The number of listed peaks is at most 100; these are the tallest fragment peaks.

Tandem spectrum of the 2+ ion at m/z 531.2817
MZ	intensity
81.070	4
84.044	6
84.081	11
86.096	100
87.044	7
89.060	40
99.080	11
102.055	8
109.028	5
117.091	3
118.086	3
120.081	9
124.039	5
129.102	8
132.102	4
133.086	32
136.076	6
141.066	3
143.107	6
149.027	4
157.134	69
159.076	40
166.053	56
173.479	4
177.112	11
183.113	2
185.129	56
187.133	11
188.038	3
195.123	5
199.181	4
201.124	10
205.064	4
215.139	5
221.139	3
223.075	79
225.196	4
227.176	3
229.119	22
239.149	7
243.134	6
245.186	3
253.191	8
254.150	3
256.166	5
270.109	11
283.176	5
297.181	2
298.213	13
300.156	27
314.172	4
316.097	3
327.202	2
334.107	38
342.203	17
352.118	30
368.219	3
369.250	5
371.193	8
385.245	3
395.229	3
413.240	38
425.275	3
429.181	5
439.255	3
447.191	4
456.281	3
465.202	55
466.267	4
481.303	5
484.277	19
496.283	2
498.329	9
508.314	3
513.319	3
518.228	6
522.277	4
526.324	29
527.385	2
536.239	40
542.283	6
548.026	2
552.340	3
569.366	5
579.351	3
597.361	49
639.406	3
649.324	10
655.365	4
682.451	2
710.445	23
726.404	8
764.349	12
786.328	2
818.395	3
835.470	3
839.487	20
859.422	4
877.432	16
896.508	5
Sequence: ALLDLALEGM[Oxidation] - confident, 99%
PTMs: oxidation on M10
Chemical formula: C46H80N10O16S
Explained intensity: 73%
Bond coverage: 8 of 9
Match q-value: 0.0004
Source protein: Ceramide glucosyltransferase (UGCG, Q16739)
Taxon: Homo sapiens
Neutral mass: 1060.549 Da
Identified fragments:
166.053 → y1
223.075 → y2
352.118 → y3
465.202 → y4
536.239 → y5
649.324 → y6
764.349 → y7
877.432 → y8
185.129 → b2
298.213 → b3
413.240 → b4
526.324 → b5
597.361 → b6
710.445 → b7
839.487 → b8
896.508 → b9
159.076 → y2-CH4SO
205.064 → y2-H2O
334.107 → y3-H2O
447.191 → y4-H2O
518.228 → y5-H2O
859.422 → y8-H2O
395.229 → b4-H2O
508.314 → b5-H2O
579.351 → b6-H2O
157.134 → a2
385.245 → a4
498.329 → a5
569.366 → a6
682.451 → a7
522.277 → precursor-H2O++
199.181 → int LL-CO
201.124 → int LD-CO
215.139 → int LE-CO
227.176 → int LL
229.119 → int LD
243.134 → int LE
300.156 → int DLA
314.172 → int ALE
342.203 → int LLD
371.193 → int ALEG
84.044 → imm(E-H2O)
86.096 → imm(L/I)
102.055 → imm(E)

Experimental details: Organism: Homo sapiens. The sample: run type: fraction series; strain: SK-N-MC expressing HLA-A*02:01; material: cells; health: Ewing sarcoma; treatment: interferon gamma; dose: 100 IU/mL; time: 24 h; extract: HLA class I peptides (bb7.2 immunoprecipitation); fraction: 8. Protease treatment was omitted before the peptides were measured. Measured on Orbitrap Fusion (HCD).